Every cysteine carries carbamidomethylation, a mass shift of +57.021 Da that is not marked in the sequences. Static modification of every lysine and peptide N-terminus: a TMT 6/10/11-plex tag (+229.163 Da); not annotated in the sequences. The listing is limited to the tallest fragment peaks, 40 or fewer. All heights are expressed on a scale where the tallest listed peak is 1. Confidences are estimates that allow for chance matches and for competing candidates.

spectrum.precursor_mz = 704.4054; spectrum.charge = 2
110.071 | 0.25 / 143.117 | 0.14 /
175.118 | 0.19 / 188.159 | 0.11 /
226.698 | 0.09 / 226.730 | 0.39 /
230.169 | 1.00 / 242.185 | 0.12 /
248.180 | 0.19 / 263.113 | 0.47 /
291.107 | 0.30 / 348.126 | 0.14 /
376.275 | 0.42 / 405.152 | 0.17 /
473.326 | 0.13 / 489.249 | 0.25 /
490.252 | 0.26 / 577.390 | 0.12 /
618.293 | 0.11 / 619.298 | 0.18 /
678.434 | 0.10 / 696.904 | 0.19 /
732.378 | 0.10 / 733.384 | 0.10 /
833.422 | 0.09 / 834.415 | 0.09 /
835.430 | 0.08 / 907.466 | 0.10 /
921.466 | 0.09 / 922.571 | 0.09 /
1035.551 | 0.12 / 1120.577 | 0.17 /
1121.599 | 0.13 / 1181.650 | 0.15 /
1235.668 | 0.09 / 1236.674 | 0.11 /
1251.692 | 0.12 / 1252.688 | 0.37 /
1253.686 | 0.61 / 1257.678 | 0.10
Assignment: SGDELTSLK
Est. probability: 0.90
Monoisotopic mass: 1406.8023 Da; Error: -4.3 ppm; Explained intensity: 22%; Backbone bonds with an ion: 3 of 8; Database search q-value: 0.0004; Neutral mass: 1406.796 Da
Matched peaks: 230.169 [tag ion] | 376.275 [y1] | 489.249 [b3] | 618.293 [b4]

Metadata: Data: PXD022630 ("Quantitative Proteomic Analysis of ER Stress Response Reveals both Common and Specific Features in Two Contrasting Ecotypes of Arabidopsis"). The sample originates from Arabidopsis thaliana. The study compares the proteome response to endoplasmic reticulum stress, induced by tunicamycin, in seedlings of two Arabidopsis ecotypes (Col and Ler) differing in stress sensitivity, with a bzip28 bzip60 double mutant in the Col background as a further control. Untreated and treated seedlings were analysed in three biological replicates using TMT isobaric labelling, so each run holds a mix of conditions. For digestion, trypsin was used. Instrument: Q Exactive; fragmentation: HCD.